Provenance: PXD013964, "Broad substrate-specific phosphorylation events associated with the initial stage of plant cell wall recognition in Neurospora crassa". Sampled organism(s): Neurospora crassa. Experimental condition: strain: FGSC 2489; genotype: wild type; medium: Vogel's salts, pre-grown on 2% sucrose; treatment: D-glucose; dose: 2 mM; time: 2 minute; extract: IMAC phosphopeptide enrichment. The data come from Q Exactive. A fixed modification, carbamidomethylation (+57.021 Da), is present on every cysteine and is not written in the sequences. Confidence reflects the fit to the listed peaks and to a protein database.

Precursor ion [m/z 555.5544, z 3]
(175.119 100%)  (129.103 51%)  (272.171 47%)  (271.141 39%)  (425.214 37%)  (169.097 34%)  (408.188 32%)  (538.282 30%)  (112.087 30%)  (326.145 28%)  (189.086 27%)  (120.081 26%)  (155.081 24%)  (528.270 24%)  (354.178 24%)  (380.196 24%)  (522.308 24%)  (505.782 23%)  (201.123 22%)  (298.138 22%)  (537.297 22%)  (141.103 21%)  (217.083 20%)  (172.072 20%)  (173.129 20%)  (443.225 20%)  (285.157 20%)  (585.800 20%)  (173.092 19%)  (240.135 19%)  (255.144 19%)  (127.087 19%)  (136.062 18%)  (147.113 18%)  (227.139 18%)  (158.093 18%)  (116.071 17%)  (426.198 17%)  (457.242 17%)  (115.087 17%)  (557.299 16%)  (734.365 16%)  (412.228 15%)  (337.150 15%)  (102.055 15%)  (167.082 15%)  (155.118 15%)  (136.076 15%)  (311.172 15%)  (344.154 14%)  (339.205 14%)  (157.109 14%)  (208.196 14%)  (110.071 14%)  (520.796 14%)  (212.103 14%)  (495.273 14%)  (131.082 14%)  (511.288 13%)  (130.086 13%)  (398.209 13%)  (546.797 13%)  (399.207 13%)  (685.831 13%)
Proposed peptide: unassigned